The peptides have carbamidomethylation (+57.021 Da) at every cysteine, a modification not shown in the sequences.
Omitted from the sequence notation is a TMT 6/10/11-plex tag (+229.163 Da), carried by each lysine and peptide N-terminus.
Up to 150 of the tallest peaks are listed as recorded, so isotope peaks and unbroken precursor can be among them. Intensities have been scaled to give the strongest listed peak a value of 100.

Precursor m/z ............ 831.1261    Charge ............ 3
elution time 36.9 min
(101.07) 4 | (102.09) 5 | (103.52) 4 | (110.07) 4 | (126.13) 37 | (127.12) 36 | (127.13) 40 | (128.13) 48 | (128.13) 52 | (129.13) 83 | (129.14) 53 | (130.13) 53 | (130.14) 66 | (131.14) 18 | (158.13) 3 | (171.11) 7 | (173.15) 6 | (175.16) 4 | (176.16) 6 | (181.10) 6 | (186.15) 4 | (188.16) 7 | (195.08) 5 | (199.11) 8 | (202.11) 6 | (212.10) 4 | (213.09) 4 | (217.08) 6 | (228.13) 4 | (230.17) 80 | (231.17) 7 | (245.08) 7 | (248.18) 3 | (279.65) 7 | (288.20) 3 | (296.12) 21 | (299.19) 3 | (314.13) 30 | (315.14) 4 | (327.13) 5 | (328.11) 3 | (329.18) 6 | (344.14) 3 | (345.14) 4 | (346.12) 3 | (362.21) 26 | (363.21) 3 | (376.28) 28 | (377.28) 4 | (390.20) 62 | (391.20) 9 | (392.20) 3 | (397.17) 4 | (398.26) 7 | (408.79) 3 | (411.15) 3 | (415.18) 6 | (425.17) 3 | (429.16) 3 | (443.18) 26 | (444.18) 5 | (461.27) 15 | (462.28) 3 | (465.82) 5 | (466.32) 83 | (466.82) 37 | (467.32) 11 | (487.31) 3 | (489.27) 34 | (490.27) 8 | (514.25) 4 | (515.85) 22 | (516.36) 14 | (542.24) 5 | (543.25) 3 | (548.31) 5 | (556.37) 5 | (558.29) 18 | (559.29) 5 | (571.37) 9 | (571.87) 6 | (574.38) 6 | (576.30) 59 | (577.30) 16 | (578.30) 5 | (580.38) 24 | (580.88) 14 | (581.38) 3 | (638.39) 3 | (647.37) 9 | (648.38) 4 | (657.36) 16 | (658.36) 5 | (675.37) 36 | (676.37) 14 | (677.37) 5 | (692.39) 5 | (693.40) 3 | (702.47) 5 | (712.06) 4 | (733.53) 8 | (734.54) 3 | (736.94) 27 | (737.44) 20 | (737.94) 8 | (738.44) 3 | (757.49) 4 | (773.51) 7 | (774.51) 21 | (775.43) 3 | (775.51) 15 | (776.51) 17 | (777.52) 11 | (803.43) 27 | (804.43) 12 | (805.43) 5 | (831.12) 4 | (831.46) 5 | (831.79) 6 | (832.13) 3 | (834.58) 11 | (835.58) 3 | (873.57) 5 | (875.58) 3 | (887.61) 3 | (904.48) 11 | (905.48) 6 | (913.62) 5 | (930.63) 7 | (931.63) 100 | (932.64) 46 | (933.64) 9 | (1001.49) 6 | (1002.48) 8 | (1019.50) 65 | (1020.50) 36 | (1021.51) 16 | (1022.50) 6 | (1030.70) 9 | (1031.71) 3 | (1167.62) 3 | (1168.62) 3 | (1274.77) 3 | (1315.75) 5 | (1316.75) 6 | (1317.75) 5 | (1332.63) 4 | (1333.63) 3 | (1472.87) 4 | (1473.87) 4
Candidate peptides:
#1 CVSVQTDPTDEVPTKK, probability 99%
Chemical formula: C99[13C]12H186N23[15N]3O35S | Monoisotopic mass: 2490.3608 Da | Precursor error: -1.7 ppm | Backbone bonds with an ion: 14 of 15 | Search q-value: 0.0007 | Protein: Protein SON (Son, Q9QX47) | Observed mass: 2490.356 Da
Ions assigned: 376.28 y1+, 733.53 y2+, 834.58 y3+, 931.63 y4+, 466.32 y4++, 1030.70 y5+, 515.85 y5++, 580.38 y6++, 1274.77 y7+, 1472.87 y9+, 736.94 y9++, 390.20 b1+, 489.27 b2+, 576.30 b3+, 675.37 b4+, 803.43 b5+, 904.48 b6+, 1019.50 b7+, 1332.63 b10+, 408.79 y3-H2O++, 913.62 y4-H2O+, 571.37 y6-H2O++, 558.29 b3-H2O+, 657.36 b4-H2O+, 1001.49 b7-H2O+, 1002.48 b7-NH3+, 362.21 a1+, 461.27 a2+, 548.31 a3+, 647.37 a4+, 775.43 a5+, 831.12 precursor+++, 171.11 int PT-CO, 181.10 int PT-H2O, 199.11 int PT, 213.09 int DP, 217.08 int TD, 228.13 int VQ, 245.08 int DE, 296.12 int TDP-H2O, 314.13 int TDP, 327.13 int QTD-H2O, 328.11 int TDE-H2O, 329.18 int VQT, 344.14 int DEV, 345.14 int QTD, 346.12 int TDE, 415.18 int TDPT, 429.16 int DPTD, 443.18 int PTDE, 542.24 int PTDEV, 556.37 int PTK, 101.07 imm(Q), 230.17 intact tag, 126.13 reporter ion, 127.12 reporter ion, 127.13 reporter ion, 128.13 reporter ion, 128.13 reporter ion, 129.13 reporter ion, 129.14 reporter ion, 130.13 reporter ion, 130.14 reporter ion, 131.14 reporter ion, 231.17 intact tag isotope, 315.14 int TDP isotope, 363.21 a1+ isotope, 377.28 y1+ isotope, 391.20 b1+ isotope, 444.18 int PTDE isotope, 462.28 a2+ isotope, 466.82 y4++ isotope, 467.32 y4++ 2nd isotope, 490.27 b2+ isotope, 516.36 y5++ isotope, 543.25 int PTDEV isotope, 559.29 b3-H2O+ isotope, 571.87 y6-H2O++ isotope, 577.30 b3+ isotope, 580.88 y6++ isotope, 581.38 y6++ 2nd isotope, 648.38 a4+ isotope, 658.36 b4-H2O+ isotope, 676.37 b4+ isotope, 677.37 b4+ 2nd isotope, 734.54 y2+ isotope, 737.44 y9++ isotope, 737.94 y9++ 2nd isotope, 738.44 y9++ 3rd isotope, 804.43 b5+ isotope, 805.43 b5+ 2nd isotope, 831.46 precursor+++ isotope, 831.79 precursor+++ 2nd isotope, 832.13 precursor+++ 3rd isotope, 835.58 y3+ isotope, 905.48 b6+ isotope, 932.64 y4+ isotope, 933.64 y4+ 2nd isotope, 1020.50 b7+ isotope, 1021.51 b7+ 2nd isotope, 1022.50 b7+ 3rd isotope, 1031.71 y5+ isotope, 1333.63 b10+ isotope, 1473.87 y9+ isotope

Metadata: Derived from Mus musculus. Conditions of this sample: strain: C57BL/6 background; material: tibialis anterior muscle; health: mixed: healthy and Duchenne muscular dystrophy models; multiplexed genotypes: wild type, mdx, mdx52 (3 mice each); fraction: IEF fraction 59. Digestion enzyme: trypsin. For these measurements the instrument was Q Exactive and fragmentation was done by HCD.